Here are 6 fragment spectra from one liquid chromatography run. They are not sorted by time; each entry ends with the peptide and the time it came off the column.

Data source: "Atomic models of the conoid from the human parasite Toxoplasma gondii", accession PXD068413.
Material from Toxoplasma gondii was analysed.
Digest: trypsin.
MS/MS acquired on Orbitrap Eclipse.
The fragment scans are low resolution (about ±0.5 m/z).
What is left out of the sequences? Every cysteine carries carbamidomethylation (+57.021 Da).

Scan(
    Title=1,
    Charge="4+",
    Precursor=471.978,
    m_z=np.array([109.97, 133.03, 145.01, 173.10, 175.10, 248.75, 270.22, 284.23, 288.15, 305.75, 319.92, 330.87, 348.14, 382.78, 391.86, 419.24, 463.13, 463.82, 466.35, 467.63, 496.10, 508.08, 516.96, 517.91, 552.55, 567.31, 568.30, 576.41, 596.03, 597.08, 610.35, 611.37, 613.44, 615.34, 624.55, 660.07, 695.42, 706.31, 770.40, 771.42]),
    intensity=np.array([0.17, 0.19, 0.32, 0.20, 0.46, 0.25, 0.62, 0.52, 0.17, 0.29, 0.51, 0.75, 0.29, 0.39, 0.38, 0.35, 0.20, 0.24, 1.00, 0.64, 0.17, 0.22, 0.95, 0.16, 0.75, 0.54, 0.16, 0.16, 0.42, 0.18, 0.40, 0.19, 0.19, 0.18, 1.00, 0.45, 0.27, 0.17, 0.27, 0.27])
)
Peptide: HRDSAAGSATGVDEAERR (confidence 0.99)
Identified fragments: 109.97 is immonium H, 175.10 is y1, 248.75 is b4^2, 284.23 is b5^2, 319.92 is b6^2, 330.87 is y5^2 or y2, 348.14 is b7^2, 391.86 is b8^2, 466.35 is y8^2, 467.63 is prec-H2O^4, 496.10 is b4, 516.96 is y9^2, 552.55 is y10^2, 567.31 is b5, 568.30 is b5 M+1, 596.03 is y11^2, 613.44 is b13^2, 615.34 is y12-H2O^2, 624.55 is y12^2, 660.07 is y13^2, 695.42 is y14^2 or b7
Retention time: 12.7 min

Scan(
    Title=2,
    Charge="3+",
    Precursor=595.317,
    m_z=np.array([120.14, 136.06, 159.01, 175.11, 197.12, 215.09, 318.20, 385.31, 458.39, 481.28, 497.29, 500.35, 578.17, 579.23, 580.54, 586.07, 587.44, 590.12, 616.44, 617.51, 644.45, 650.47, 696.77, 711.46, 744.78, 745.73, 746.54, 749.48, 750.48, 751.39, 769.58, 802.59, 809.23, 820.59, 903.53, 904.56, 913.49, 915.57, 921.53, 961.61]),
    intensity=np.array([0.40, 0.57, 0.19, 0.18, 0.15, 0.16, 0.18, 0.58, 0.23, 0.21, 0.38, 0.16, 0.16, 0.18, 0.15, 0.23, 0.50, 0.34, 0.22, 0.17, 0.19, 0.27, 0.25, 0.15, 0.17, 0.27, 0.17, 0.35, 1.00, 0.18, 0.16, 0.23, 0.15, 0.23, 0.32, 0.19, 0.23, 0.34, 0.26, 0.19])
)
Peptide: GAVDHVAVATLYSDPLR (confidence 0.99)
Identified fragments: 136.06 is immonium Y, 175.11 is y1, 385.31 is y3, 500.35 is y4, 579.23 is b6, 587.44 is y5, 650.47 is b7, 749.48 is b8, 750.48 is y6, 751.39 is y6 M+1, 820.59 is b9, 903.53 is b10-H2O, 904.56 is b10-H2O M+1, 921.53 is b10
Retention time: 68.1 min

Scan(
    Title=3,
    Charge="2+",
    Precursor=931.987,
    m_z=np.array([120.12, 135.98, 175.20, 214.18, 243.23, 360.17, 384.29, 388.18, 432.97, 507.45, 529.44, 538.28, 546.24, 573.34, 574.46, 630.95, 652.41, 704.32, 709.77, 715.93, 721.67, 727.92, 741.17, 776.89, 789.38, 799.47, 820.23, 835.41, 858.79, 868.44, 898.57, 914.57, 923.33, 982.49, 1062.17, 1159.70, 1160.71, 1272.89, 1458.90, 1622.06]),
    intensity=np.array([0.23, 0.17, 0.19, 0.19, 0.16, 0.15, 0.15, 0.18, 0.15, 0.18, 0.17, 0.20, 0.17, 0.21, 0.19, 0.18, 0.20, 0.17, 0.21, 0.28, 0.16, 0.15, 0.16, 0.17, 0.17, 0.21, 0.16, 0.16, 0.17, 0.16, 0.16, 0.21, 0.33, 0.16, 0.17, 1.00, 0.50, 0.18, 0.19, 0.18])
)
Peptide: QLYGELPLEEALFGAGR (confidence 0.99)
Identified fragments: 120.12 is immonium F, 135.98 is immonium Y, 175.20 is y1, 214.18 is a2 or y2-H2O, 360.17 is y4, 388.18 is b3-NH3, 507.45 is y5, 573.34 is b5-H2O, 704.32 is b6, 868.44 is y16^2, 914.57 is b8, 923.33 is prec-H2O^2, 1159.70 is y11, 1160.71 is y11 M+1, 1272.89 is y12, 1458.90 is y14, 1622.06 is y15
Retention time: 103.7 min

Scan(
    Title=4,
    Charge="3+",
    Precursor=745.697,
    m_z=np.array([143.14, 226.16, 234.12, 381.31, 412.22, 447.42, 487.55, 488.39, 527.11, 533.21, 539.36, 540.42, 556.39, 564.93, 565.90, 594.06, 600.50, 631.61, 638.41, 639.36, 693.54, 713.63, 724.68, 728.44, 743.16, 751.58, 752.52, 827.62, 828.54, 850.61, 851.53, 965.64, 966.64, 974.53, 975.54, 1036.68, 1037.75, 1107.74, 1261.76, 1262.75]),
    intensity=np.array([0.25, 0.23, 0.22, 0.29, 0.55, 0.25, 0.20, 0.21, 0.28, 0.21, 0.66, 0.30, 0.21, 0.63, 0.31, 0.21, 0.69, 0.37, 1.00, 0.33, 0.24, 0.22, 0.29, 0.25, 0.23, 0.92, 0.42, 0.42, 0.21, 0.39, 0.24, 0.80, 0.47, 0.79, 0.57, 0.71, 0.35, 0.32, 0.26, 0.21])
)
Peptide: GLEEHFNM[+15.9949]PGAADVIVGTFSK (confidence 0.99)
Identified fragments: 143.14 is a2, 234.12 is y2, 381.31 is y3, 539.36 is y5, 540.42 is y5 M+1, 564.93 is b10^2, 600.50 is b11^2, 631.61 is y13^2, 638.41 is y6, 639.36 is y6 M+1, 693.54 is b13^2, 743.16 is b14^2, 751.58 is y7, 752.52 is y7 M+1, 850.61 is y8, 851.53 is y8 M+1, 965.64 is y9, 966.64 is y9 M+1, 974.53 is b8, 975.54 is b8 M+1, 1036.68 is y10, 1037.75 is y10 M+1, 1107.74 is y11, 1261.76 is y13, 1262.75 is y13 M+1
Retention time: 75.5 min

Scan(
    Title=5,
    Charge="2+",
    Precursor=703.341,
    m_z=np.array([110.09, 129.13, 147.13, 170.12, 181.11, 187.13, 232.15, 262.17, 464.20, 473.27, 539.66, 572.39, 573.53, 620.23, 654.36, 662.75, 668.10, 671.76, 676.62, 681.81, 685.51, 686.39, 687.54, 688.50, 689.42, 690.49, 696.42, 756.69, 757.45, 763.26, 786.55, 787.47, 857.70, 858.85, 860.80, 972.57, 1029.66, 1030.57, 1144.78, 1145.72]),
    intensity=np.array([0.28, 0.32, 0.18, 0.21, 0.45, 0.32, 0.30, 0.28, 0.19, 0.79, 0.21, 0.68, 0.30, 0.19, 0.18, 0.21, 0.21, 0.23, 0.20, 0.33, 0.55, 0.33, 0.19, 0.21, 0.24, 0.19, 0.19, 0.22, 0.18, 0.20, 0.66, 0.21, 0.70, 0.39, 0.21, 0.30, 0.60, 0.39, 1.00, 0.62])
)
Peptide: NM[+15.9949]DGDATLVQLGR (confidence 0.99)
Identified fragments: 232.15 is y2, 262.17 is b2, 473.27 is y4, 572.39 is y5, 573.53 is y5 M+1, 620.23 is b6, 685.51 is y6, 786.55 is y7, 787.47 is y7 M+1, 857.70 is y8, 858.85 is y8 M+1, 972.57 is y9, 1029.66 is y10, 1030.57 is y10 M+1, 1144.78 is y11, 1145.72 is y11 M+1
Retention time: 46.4 min

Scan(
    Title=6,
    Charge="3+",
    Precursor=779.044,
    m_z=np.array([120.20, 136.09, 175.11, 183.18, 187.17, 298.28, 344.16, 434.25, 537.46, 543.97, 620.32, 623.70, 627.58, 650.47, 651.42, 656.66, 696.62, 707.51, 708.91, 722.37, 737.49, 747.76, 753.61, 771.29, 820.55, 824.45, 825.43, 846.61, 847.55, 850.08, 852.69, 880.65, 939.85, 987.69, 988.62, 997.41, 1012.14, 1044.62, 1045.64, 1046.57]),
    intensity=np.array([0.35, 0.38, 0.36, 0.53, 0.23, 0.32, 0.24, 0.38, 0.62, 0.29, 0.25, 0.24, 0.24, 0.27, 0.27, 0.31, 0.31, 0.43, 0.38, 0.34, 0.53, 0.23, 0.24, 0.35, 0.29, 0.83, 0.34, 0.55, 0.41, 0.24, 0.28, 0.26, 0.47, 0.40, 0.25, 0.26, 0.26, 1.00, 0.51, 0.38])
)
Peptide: TTLLDYIM[+15.9949]GGPIGYSSTDTGTR (confidence 0.99)
Identified fragments: 136.09 is immonium Y, 175.11 is y1 or a2, 298.28 is b3-H2O, 434.25 is y4, 650.47 is y6, 656.66 is y13^2, 707.51 is b6, 737.49 is y7, 747.76 is b14-H2O^2, 820.55 is b7, 824.45 is y8, 825.43 is y8 M+1, 987.69 is y9, 988.62 is y9 M+1, 1044.62 is y10, 1045.64 is y10 M+1
Retention time: 91.9 min